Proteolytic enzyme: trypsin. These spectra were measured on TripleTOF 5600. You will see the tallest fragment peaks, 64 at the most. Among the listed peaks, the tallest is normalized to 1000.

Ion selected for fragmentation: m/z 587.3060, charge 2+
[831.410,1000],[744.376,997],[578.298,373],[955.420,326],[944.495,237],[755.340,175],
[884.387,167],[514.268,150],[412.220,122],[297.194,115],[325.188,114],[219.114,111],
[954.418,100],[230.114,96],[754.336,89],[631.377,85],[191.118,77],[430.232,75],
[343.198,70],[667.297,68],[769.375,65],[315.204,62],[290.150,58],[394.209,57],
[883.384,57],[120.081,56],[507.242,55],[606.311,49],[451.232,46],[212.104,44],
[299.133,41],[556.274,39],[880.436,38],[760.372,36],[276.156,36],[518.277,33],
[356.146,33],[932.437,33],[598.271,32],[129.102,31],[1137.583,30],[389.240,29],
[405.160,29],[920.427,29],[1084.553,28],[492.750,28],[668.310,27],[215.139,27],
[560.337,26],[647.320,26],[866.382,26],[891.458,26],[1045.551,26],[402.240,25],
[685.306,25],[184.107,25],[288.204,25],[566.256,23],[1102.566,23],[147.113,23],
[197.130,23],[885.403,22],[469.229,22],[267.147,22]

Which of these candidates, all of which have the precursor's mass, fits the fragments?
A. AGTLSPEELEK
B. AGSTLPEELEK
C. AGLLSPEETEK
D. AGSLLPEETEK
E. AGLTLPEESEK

A, AGTLSPEELEK. Matching the b and y ions to the spectrum gives 13 for A, 9 for B, 4 for C, 4 for D and 6 for E.

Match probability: 0.99
Fragment assignments:
y7	831.410
y6	744.376
prec-H2O++	578.298
y8	944.495
y9-H2O++	514.268
b5-H2O	412.220
b4-H2O	325.188
b3	230.114
b5	430.232
b4	343.198
a4	315.204
b3-H2O	212.104
b9-H2O	880.436
y2	276.156
y4	518.277
internal PEE	356.146
internal PEELE	598.271
y1-H2O	129.102
y3	389.240
y10-H2O	1084.553
internal TL	215.139
y5	647.320
y9	1045.551
y10	1102.566
y1	147.113
internal TL-H2O	197.130
internal PEEL	469.229